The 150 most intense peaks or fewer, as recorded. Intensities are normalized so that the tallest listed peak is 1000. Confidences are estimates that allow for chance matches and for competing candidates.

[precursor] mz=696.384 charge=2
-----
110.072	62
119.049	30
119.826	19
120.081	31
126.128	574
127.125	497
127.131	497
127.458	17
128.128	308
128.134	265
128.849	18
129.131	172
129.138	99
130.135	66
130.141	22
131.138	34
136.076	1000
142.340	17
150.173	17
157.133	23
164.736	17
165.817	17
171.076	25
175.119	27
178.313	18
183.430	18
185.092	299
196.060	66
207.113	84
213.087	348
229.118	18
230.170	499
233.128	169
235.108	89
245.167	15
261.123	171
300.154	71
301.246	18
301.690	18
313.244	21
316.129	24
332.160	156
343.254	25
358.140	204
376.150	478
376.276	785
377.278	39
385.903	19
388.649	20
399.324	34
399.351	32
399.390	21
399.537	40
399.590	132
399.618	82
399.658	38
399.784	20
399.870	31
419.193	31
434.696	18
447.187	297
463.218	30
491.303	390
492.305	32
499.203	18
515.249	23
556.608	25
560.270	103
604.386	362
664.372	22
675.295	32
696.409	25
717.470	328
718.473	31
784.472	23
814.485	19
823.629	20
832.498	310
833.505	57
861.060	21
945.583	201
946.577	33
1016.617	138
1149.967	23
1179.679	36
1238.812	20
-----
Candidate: DPYALDLIDK(+229.16) (prob. 99%)
Modified residues: a TMT 6/10/11-plex tag on K10
Chemical formula: C61[13C]4H103N12[15N]O20
Monoisotopic mass: 1390.7547 Da
Cleavages seen: 8 of 9
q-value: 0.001
From protein: Cyclin-dependent kinase 9 (Cdk9, Q641Z4)
Organism: Rattus norvegicus
Neutral mass: 1390.753 Da
Residues the ladder does not order: D1-P2
What each peak is: reporter ion = 126.128, reporter ion = 127.125, reporter ion = 127.131, reporter ion = 128.128, reporter ion = 128.134, reporter ion = 129.131, reporter ion = 129.138, reporter ion = 130.135, reporter ion = 130.141, reporter ion = 131.138, imm. Y = 136.076, a2 = 185.092, internal YA-CO = 207.113, b2 = 213.087, internal LD = 229.118, cleaved tag = 230.170, internal PY-CO = 233.128, internal YA = 235.108, internal PY = 261.123, internal ALD = 300.154, internal PYA = 332.160, b3-H2O = 358.140, b3 = 376.150, y1 = 376.276, y1 isotope = 377.278, a4 = 419.193, b4 = 447.187, internal YALD = 463.218, y2 = 491.303, y2 isotope = 492.305, b5 = 560.270, y3 = 604.386, b6 = 675.295, y4 = 717.470, y4 isotope = 718.473, y5-H2O = 814.485, y5 = 832.498, y5 isotope = 833.505, y6 = 945.583, y7 = 1016.617, y8 = 1179.679

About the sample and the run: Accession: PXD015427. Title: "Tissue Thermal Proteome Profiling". The biological source of the sample is Rattus norvegicus. Cleavage enzyme: trypsin. Which instrument and fragmentation? Q Exactive and HCD.